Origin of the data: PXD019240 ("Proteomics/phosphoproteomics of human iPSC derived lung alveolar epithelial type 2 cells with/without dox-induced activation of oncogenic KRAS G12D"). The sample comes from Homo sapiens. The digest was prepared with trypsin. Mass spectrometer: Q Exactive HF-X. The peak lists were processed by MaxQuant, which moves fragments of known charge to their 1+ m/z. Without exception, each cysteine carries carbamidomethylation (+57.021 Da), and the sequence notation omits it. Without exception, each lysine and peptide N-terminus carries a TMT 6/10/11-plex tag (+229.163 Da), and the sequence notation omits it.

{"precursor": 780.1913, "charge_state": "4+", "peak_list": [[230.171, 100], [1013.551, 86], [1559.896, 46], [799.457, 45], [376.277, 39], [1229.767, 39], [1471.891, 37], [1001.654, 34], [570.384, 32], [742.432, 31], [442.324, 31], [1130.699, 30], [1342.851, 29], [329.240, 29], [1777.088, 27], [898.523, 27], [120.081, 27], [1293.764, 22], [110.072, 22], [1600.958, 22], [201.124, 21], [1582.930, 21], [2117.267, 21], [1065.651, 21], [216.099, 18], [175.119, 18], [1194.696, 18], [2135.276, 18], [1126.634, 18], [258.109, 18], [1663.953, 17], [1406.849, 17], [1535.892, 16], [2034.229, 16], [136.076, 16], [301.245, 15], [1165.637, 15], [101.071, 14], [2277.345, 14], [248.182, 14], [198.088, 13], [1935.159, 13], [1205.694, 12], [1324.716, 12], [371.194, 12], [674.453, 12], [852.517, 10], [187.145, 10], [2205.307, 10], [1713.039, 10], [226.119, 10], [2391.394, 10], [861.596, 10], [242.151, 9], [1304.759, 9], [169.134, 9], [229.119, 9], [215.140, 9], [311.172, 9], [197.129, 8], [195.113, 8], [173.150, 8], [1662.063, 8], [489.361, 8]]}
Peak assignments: y1 +K (376.28), y3 +KQ (861.60), y5 +GM[Oxidation] (1065.65), y6 +E (1194.70), y7 +V (1293.76), y8 +I (1406.85), y9 +E (1535.89), y10 +Q (1663.95), b1 +V (329.24), b2 +I (442.32), b3 +Q (570.38), b5 +GD (742.43), b6 +G (799.46), b7 +V (898.52), b8 +D (1013.55), b9 +I (1126.63), y5-CH4SO (1001.65), y6-CH4SO (1130.70), y7-CH4SO (1229.77), y8-CH4SO (1342.85), y9-CH4SO (1471.89), y11-CH4SO (1713.04), a1 (301.25), int LQE (371.19), imm. Q (101.07), cleaved tag (230.17)
First choice: VIQGDGVDINTLQEIVEGM[Oxidation]KQK (confidence 99%)
Chemical formula: C127[13C]12H236N31[15N]3O43S
Calculated monoisotopic mass: 3116.7360 Da
Share of listed intensity explained: 58%
Backbone bonds with an ion: 16 of 21
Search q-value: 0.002
From protein: Nicotinamide phosphoribosyltransferase (NAMPT, P43490)
Position in protein: 350-371
Species: Homo sapiens
Measured neutral mass: 3116.736 Da
Order not fixed by the main ion series: G4-D5, N10-L12, G18-M19, K20-Q21